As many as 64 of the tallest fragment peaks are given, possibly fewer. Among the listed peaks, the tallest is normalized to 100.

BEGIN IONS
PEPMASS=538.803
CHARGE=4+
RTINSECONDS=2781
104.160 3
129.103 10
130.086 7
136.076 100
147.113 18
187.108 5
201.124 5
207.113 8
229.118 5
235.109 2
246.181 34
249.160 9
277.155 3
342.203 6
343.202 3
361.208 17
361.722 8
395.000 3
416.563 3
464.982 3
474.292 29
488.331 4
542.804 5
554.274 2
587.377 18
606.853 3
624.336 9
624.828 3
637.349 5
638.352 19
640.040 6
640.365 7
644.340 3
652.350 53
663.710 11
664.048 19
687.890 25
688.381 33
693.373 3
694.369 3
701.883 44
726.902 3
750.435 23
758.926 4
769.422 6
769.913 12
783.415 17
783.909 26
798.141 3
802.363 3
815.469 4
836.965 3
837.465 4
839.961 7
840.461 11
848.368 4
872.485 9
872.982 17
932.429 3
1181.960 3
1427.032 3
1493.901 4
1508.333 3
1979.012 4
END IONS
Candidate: YAVRFIPRENGVYLIDVK
Assignment confidence: 99%
PTMs: none; Calculated mass: 2151.1841 Da; Share of listed intensity explained: 69%; Cleavages seen: 11 of 17; Taxon: Homo sapiens; Precursor neutral mass: 2151.183 Da; Stretches of unproven order: V3-F5, P7-G11
Ions assigned: {"129.103": "y1-H2O", "130.086": "y1-NH3", "136.076": "Imm-Y", "147.113": "y1", "201.124": "internal ID-CO", "207.113": "a2", "229.118": "internal ID", "235.109": "b2", "246.181": "y2", "249.160": "internal YL-CO", "277.155": "internal YL", "342.203": "internal LID", "343.202": "y3-H2O", "361.208": "y3", "474.292": "y4", "587.377": "y5", "637.349": "b5", "640.040": "y16+++", "652.350": "b11++", "663.710": "y17+++", "664.048": "y17+++ M+1", "693.373": "b12-NH3++", "701.883": "b12++", "750.435": "b6", "783.415": "b13++", "783.909": "b13++ M+1", "839.961": "b14++", "840.461": "b14++ M+1"}

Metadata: Sample: Homo sapiens. The proteins underwent trypsin digestion. Fragmentation used: HCD.